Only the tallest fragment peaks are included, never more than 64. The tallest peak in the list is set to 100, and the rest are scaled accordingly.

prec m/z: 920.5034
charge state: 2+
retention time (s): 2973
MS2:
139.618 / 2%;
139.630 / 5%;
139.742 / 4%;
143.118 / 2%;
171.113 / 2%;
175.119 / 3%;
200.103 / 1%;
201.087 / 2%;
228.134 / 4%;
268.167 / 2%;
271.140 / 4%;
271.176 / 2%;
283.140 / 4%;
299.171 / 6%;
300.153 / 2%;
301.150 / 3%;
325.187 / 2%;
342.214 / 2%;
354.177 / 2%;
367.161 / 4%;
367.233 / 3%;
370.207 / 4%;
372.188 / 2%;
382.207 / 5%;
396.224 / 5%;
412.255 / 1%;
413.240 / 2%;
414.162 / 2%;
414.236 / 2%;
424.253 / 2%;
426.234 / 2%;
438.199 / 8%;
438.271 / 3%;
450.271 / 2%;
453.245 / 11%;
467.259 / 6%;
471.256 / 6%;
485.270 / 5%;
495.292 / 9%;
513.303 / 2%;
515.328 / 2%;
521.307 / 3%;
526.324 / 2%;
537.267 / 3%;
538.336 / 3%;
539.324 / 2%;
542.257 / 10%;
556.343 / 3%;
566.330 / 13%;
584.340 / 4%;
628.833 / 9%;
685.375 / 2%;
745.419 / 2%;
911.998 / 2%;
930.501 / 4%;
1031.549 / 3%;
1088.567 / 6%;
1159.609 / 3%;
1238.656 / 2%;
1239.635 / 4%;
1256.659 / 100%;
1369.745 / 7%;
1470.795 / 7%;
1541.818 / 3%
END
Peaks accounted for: 1256.66 (y_12), 566.33 (b_7-H2O), 453.25 (b_6-H2O), 628.83 (y_12²⁺), 1369.75 (y_13), 1470.80 (y_14), 299.17 (b_4), 471.26 (b_6), 1088.57 (y_10), 584.34 (b_7), 930.50 (y_8), 228.13 (b_3), 370.21 (b_5), 1239.64 (y_12-NH3), 1159.61 (y_11), 301.15 (int GAAT), 175.12 (y_1), 1031.55 (y_9), 556.34 (a_7), 1541.82 (y_15), 342.21 (a_5), 1238.66 (y_12-H2O), 271.18 (a_4), 685.38 (y_13²⁺), 143.12 (a_2), 171.11 (b_2), 515.33 (y_4), 745.42 (y_6), 200.10 (int GAA)
Call: AVGAATLPAGTGQTELQVR [99%]
Formula: C78H134N24O27
Calculated monoisotopic mass: 1838.9850 Da
Bonds covered: 13 of 18
Source protein: Phenylacetate-CoA ligase, putative (Pden_0054, A1AY27)
Location: 145-163
Organism: Paracoccus denitrificans
Order not shown by the fragments: A1-V2, G12-Q13, T14-E15, L16-V18

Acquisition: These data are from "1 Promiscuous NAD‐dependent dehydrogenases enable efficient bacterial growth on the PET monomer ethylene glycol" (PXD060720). The biological source of the sample is Paracoccus denitrificans SD1. Conditions of this sample: material: cells. Digestion was done with trypsin. MS instrument: Orbitrap Exploris 480 | fragmentation: HCD.